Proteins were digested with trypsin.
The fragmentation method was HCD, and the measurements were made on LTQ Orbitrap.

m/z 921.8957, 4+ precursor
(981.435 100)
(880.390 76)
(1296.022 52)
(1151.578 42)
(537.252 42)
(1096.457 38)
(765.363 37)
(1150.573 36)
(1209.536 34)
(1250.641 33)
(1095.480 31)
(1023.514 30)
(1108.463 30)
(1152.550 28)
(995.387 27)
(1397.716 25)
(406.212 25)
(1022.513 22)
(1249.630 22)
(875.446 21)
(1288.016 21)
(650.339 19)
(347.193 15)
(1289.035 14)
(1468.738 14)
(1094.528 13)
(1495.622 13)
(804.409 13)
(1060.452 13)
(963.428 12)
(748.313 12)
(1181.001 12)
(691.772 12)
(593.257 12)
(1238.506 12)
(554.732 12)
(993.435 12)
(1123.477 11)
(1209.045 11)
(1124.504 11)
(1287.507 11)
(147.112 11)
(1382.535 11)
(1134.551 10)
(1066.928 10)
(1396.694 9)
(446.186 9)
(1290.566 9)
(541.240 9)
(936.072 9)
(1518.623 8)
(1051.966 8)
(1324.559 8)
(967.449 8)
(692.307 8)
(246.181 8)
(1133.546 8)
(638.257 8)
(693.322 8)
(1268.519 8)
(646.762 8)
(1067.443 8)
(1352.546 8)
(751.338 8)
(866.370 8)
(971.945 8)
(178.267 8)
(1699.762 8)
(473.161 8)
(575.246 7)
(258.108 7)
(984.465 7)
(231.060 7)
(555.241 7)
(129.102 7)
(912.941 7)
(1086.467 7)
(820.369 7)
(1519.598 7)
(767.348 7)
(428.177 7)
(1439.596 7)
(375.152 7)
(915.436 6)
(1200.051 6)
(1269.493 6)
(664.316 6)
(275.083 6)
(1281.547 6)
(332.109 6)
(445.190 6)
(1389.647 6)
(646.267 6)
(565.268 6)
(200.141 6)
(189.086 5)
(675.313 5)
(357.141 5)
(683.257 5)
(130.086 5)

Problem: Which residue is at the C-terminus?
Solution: Lysine, written K.

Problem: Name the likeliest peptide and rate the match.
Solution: DDQNPHSSNIC(+57.02)NISC(+57.02)DKFLDDDLTDDIMC(+57.02)VK (firm)

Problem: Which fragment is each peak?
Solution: 129.102 is y1-H2O; 130.086 is y1-NH3; 147.112 is y1; 231.060 is b2; 246.181 is y2; 275.083 is int(C(+57.02)N); 332.109 is int(TDD); 406.212 is y3; 445.190 is int(DDLT); 473.161 is b4; 537.252 is y4; 554.732 is b10 2+; 650.339 is y5; 683.257 is b12-NH3 2+; 691.772 is b12 2+; 748.313 is b13 2+; 765.363 is y6; 880.390 is y7; 963.428 is y8-H2O; 971.945 is y16 2+; 981.435 is y8; 993.435 is y25 3+; 995.387 is b9; 1051.966 is y17 2+; 1066.928 is b18 2+; 1086.467 is y18-H2O 2+; 1094.528 is y9; 1095.480 is y18 2+; 1108.463 is b10; 1123.477 is b19 2+; 1181.001 is b20 2+; 1200.051 is y20-H2O 2+; 1209.045 is y20 2+; 1209.536 is y10; 1238.506 is b21 2+; 1268.519 is b11; 1287.507 is b22-NH3 2+; 1288.016 is b22-NH3 2+ 13C; 1289.035 is y21 2+; 1296.022 is b22 2+; 1324.559 is y11; 1352.546 is b23 2+; 1382.535 is b12; 1439.596 is y12; 1495.622 is b13; 1699.762 is y14
Probably co-isolated: STGEAFVQFASQEIAEK, 2+, precursor 921.45. Ions: 189.086 is b2; 347.193 is y3; 375.152 is b4; 446.186 is b5; 593.257 is b6; 804.409 is y7; 875.446 is y8; 967.449 is b9; 1022.513 is y9; 1150.573 is y10